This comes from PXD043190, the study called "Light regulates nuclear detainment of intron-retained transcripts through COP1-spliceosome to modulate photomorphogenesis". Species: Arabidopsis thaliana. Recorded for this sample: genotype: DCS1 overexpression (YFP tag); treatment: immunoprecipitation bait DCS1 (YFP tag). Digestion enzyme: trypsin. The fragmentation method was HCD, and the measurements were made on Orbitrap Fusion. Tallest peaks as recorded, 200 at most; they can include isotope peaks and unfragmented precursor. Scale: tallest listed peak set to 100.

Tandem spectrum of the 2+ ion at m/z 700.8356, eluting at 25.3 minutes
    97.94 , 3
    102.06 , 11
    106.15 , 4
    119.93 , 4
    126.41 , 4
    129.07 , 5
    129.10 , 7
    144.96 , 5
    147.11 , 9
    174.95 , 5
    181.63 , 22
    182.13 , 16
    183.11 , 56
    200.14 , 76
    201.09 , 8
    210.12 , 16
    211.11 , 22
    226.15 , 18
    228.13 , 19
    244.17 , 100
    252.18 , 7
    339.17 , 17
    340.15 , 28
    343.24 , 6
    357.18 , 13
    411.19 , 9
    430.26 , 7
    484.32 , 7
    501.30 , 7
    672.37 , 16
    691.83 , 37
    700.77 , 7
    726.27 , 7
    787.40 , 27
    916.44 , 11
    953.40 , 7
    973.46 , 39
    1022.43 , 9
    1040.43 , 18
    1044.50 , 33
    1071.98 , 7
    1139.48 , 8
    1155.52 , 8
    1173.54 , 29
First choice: QVEAGEDGNASVPK (confidence 99%)
Modifications: none
Molecular formula: C57H93N17O24
Share of listed intensity explained: 79%
Precursor neutral mass: 1399.657 Da
Fragment assignments:
147.11	y1
244.17	y2
343.24	y3
430.26	y4
501.30	y5
672.37	y7
787.40	y8
916.44	y9
973.46	y10
1044.50	y11
1173.54	y12
228.13	b2
357.18	b3
129.10	y1-H2O
226.15	y2-H2O
1155.52	y12-H2O
210.12	b2-H2O
211.11	b2-NH3
339.17	b3-H2O
340.15	b3-NH3
411.19	b4-NH3
953.40	b10-H2O
1040.43	b11-H2O
1139.48	b12-H2O
200.14	a2
691.83	parent-H2O++
129.07	AG internal
201.09	EA internal
102.06	immonium E